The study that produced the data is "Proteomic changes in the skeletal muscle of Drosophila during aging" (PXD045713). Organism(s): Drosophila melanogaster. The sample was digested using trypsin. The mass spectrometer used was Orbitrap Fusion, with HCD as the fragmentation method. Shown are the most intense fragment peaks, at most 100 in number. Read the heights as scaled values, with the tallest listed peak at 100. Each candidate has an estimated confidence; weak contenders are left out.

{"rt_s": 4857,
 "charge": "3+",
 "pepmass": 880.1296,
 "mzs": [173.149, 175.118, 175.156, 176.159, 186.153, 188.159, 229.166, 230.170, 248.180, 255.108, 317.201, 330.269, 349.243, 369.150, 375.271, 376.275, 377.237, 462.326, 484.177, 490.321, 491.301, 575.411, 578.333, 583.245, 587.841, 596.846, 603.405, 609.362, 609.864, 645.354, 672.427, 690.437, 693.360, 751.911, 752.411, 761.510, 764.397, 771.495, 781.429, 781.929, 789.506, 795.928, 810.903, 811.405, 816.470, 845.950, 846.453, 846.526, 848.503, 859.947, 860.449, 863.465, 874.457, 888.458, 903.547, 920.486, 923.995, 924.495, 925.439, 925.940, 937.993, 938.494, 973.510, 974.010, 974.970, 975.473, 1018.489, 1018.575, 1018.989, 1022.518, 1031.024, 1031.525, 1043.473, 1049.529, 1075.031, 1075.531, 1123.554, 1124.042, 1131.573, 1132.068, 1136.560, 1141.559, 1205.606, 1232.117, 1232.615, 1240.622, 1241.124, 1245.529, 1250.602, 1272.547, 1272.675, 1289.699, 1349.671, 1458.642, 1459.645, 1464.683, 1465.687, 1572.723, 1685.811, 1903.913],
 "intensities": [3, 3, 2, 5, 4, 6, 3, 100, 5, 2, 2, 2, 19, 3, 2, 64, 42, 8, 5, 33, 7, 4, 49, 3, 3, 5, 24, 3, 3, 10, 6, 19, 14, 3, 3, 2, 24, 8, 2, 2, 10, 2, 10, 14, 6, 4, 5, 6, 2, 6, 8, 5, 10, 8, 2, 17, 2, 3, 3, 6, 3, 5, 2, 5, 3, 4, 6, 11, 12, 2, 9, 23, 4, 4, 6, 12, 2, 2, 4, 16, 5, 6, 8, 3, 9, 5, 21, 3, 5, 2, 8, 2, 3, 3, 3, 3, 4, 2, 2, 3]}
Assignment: (+229.16)-FLLSVGGDRDVNSEGVADSDK(+229.16)
Assignment confidence: high, 99%
Competing matches: none in contention
Modifications: a TMT 6/10/11-plex tag on the N-terminus and a TMT 6/10/11-plex tag on K21
Precursor mass error: +0.7 ppm
Fragment ions: 376.275 y1 | 491.301 y2 | 578.333 y3 | 693.360 y4 | 764.397 y5 | 863.465 y6 | 920.486 y7 | 1049.529 y8 | 1136.560 y9 | 1250.602 y10 | 1349.671 y11 | 810.903 y13^2 | 925.439 y16^2 | 974.970 y17^2 | 1018.489 y18^2 | 1075.031 y19^2 | 1131.573 y20^2 | 377.237 b1 | 490.321 b2 | 603.405 b3 | 690.437 b4 | 789.506 b5 | 846.526 b6 | 903.547 b7 | 1018.575 b8 | 587.841 b9^2 | 1289.699 b10 | 645.354 b10^2 | 751.911 b12^2 | 859.947 b14^2 | 888.458 b15^2 | 937.993 b16^2 | 973.510 b17^2 | 1031.024 b18^2 | 1031.525 y8-H2O | 672.427 b4-H2O | 771.495 b5-H2O | 1272.675 b10-NH3 | 1022.518 b18-NH3^2 | 349.243 a1 | 462.326 a2 | 575.411 a3 | 761.510 a5 | 874.457 precursor-NH3^3 | 230.170 cleaved tag | 752.411 b12^2+i | 811.405 y13^2+i | 860.449 b14^2+i | 925.940 y16^2+i | 938.494 b16^2+i | 975.473 y17^2+i | 1018.989 y18^2+i | 1075.531 y19^2+i